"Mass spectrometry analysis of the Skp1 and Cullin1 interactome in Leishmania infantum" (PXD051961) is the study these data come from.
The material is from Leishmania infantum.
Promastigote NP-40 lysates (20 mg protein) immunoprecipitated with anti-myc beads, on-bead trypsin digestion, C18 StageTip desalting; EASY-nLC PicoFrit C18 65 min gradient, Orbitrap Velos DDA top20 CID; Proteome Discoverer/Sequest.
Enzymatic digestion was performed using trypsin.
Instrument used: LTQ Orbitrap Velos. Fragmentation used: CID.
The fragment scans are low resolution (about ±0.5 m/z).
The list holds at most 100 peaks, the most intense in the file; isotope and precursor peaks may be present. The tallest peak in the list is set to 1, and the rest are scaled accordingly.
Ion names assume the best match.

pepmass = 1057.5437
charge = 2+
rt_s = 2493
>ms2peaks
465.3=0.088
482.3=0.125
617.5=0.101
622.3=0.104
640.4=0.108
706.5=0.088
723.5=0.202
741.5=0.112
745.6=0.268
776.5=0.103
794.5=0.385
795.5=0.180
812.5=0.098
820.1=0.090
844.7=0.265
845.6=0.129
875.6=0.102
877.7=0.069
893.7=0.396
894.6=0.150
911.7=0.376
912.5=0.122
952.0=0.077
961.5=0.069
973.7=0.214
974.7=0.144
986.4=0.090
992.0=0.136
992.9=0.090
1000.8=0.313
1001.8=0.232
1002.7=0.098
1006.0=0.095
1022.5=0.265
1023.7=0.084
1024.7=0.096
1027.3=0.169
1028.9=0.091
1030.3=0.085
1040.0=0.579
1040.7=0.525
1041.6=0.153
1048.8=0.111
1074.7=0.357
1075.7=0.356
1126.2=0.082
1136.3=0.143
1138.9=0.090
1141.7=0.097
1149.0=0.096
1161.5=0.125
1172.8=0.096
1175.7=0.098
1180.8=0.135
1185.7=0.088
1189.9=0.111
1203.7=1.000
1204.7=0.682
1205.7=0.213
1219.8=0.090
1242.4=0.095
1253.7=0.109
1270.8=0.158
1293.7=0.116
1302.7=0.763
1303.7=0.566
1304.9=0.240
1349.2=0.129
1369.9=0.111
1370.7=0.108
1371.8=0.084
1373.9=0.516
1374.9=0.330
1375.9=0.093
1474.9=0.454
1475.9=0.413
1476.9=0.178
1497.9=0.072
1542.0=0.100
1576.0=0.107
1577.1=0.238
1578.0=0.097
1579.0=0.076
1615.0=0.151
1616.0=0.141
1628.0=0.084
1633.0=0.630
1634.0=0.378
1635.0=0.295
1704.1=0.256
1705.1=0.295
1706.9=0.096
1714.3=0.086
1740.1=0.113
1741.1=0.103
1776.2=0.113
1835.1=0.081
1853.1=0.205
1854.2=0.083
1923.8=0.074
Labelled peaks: y5 617.5; y6 +Q 745.6; y7 +V 844.7; y8 +E 973.7; y9 +T 1074.7; y10 +E 1203.7; y11 +V 1302.7; y12 +A 1373.9; y13 +T 1474.9; y14 +T 1576.0; y15 +G 1633.0; y16 +A 1704.1; y18++ +QA 952.0; y19++ +P 1000.8; b6 482.3; b8 +GT 640.4; b9 +T 741.5; b10 +A 812.5; b11 +V 911.7; b13 +ET 1141.7; b14 +E 1270.8; b15 +V 1369.9; b16 +Q 1497.9; b18 +EL 1740.1; b19 +L 1853.1; y10-H2O 1185.7; y15-H2O 1615.0; b6-NH3 465.3; b8-H2O 622.3; b9-H2O 723.5; b10-H2O 794.5; b11-H2O 893.7; b14-NH3 1253.7; b19-H2O 1835.1; prec-H2O++ 1048.8; y7 M+1 845.6; b11 M+1 912.5; y8 M+1 974.7; y10 M+1 1204.7; y11 M+1 1303.7; y12 M+1 1374.9; y13 M+1 1475.9; y15-H2O M+1 1616.0; y15 M+1 1634.0; y16 M+1 1705.1; b18 M+1 1741.1; b19 M+1 1854.2
Top candidate: GGPQAAGTTAVETEVQELLSR [secure]
Modifications: none; Elemental formula: C88H148N26O34; Explained intensity: 61%; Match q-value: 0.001; Protein: Kinesin-like protein (LINF_190007400, A0A6L0XIJ3); Position in protein: 8-28; Organism: Leishmania infantum; Precursor neutral mass: 2113.073 Da; Stretches of unproven order: Q4-A5, E17-L18, S20-R21